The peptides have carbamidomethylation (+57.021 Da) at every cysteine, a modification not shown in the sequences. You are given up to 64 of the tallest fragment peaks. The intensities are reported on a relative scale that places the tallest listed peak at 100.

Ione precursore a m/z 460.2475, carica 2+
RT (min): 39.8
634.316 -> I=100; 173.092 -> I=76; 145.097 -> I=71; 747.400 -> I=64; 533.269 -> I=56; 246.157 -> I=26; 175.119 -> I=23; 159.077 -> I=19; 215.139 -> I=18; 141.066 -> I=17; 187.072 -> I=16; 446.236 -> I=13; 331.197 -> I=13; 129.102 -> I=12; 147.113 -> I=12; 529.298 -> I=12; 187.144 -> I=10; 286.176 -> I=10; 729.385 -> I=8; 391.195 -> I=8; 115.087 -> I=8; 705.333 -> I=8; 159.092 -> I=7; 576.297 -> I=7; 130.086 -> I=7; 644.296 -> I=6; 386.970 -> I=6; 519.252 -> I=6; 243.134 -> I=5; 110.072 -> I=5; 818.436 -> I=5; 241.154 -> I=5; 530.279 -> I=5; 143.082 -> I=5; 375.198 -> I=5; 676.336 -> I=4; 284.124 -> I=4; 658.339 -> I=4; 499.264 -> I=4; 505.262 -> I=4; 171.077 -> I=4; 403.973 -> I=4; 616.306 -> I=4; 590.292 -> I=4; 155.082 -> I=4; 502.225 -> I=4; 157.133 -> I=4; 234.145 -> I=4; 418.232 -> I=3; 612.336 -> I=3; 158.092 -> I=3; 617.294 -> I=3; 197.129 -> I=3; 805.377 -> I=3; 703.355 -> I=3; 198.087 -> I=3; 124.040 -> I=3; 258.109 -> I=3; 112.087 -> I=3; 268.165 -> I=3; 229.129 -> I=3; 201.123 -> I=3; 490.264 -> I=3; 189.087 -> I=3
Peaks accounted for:
ion	m/z
y1 +R	175.119
y2 +A	246.157
y3 +E	375.198
y4 +A	446.236
y5 +S	533.269
y6 +T	634.316
y7 +L	747.400
y8 +A	818.436
b2 +TA	173.092
b3 +L	286.176
y1-NH3	158.092
y2-NH3	229.129
y6-H2O	616.306
y6-NH3	617.294
y7-H2O	729.385
b2-H2O	155.082
b3-H2O	268.165
a2	145.097
internal-SA-H2O	141.066
internal-SA	159.077
internal-TS-H2O	171.077
internal-LT-CO	187.144
internal-TS	189.087
internal-LT-H2O	197.129
internal-LT	215.139
immonium R-NH3	112.087
Interpretation: TALTSAEAR
Assignment confidence: firm
Competing matches: none close
Mods: none | Molecular formula: C37H66N12O15 | Error: +3.7 ppm | Matched intensity: 71% | Bond coverage: 8 of 8 | Species: Homo sapiens

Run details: In terms of species, the sample is from Homo sapiens. The sample: strain: HEK293T; material: cells; method: Q Exactive, data-dependent MS/MS. For digestion, trypsin was used. How were the ions fragmented? By HCD.